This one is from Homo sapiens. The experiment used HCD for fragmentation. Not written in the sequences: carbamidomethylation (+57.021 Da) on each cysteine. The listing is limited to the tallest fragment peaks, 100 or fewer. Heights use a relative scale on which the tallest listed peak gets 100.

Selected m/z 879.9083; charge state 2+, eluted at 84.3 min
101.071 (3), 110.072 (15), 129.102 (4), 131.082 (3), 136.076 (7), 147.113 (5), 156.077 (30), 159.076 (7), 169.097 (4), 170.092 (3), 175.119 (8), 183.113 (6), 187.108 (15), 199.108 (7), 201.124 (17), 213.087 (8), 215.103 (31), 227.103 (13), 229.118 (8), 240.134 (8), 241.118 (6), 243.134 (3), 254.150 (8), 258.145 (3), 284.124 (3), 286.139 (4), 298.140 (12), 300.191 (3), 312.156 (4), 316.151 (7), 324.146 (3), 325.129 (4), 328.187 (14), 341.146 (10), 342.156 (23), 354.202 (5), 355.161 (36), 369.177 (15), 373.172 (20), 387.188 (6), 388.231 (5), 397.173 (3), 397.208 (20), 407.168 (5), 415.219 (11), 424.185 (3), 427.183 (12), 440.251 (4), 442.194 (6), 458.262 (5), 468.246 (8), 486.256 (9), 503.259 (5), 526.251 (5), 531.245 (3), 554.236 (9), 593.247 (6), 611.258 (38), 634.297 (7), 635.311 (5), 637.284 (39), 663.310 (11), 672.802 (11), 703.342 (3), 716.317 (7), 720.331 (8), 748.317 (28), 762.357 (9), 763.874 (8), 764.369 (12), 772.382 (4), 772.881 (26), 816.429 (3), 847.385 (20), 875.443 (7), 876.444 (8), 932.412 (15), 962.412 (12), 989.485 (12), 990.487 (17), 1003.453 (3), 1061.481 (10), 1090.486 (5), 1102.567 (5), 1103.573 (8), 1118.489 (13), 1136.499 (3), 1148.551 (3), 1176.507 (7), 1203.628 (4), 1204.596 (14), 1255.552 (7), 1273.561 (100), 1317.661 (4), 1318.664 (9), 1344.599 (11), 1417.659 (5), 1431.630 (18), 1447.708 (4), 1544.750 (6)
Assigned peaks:
ion	m/z
immonium H	110.072
int(SA-CO)	131.082
y1	156.077
int(SA)	159.076
int(AP)	169.097
int(IS-H2O)	183.113
a2	187.108
int(IS)	201.124
int(PD)	213.087
b2	215.103
int(DI)	229.118
int(APD)	284.124
int(DIS-H2O)	298.140
a3	300.191
int(PDV)	312.156
int(DIS)	316.151
y2-H2O	324.146
b3	328.187
y2	342.156
int(DISA)	387.188
b4-H2O	397.208
int(HGPD)	407.168
b4	415.219
int(PDVD)	427.183
a5	458.262
b5-H2O	468.246
b5	486.256
int(PDVDV)	526.251
y9++	531.245
y4	554.236
y5-H2O	593.247
y5	611.258
y11++	637.284
int(PDVDVH)	663.310
y12++	672.802
y13++	716.317
y6	748.317
y7	847.385
y8	962.412
y9	1061.481
b11	1148.551
y10	1176.507
y11-H2O	1255.552
y11	1273.561
y12	1344.599
b14	1417.659
y13	1431.630
Putative peptide: VDISAPDVDVHGPDWH, confident
PTMs: none
Precursor error: +0.6 ppm
Matched intensity: 60%
Protein match: Neuroblast differentiation-associated protein AHNAK (AHNAK, Q09666)
Observed mass: 1757.802 Da